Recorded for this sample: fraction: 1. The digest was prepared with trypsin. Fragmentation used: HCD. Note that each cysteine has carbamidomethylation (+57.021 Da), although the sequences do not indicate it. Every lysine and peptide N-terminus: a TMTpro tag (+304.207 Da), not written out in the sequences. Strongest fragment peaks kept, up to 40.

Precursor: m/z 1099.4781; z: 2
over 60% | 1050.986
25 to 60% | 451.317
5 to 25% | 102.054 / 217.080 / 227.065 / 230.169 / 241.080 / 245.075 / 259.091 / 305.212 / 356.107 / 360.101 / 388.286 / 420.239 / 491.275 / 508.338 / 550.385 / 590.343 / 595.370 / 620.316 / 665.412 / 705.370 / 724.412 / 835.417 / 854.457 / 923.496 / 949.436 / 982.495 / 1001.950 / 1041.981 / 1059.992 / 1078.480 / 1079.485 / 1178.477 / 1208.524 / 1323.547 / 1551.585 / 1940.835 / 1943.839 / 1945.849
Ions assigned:
102.05 → immonium E
305.21 → cleaved tag
420.24 → b1
451.32 → y1
491.28 → b2
550.39 → y2
620.32 → b3
665.41 → y3
923.50 → y5
Best match: DAES(ph)EDEDEEDVK
P(correct): 0.99
PTMs: phosphorylation on S4; Calculated monoisotopic mass: 2196.9444 Da; Share of listed intensity explained: 22%; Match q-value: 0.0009; Order not fixed by the main ion series: S4-D8